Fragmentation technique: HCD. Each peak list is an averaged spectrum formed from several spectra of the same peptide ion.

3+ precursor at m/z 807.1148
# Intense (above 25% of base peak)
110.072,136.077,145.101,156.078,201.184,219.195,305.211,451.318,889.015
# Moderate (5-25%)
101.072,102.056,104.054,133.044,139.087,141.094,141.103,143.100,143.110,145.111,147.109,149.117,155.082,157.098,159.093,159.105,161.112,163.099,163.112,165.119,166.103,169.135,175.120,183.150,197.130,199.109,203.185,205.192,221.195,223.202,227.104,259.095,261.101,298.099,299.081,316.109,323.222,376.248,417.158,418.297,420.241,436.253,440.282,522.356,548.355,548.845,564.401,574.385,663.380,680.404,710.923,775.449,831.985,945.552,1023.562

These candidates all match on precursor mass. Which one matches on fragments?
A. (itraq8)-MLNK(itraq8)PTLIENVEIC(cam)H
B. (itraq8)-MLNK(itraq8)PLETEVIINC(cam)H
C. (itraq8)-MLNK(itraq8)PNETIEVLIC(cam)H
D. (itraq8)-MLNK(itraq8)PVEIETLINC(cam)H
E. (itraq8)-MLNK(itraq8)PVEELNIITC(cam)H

E

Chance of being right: 99%
Peak assignments: 156.078 = y1 | 316.109 = y2 | 417.158 = y3 | 436.253 = b1 | 663.380 = b3 | 548.355 = b4(2+) | 710.923 = b7(2+) | 775.449 = b8(2+) | 831.985 = b9(2+) | 889.015 = b10(2+) | 945.552 = b11(2+) | 298.099 = y2-H2O | 102.056 = imm(E) | 104.054 = imm(M) | 110.072 = imm(H) | 133.044 = imm(C(cam)) | 305.211 = intact tag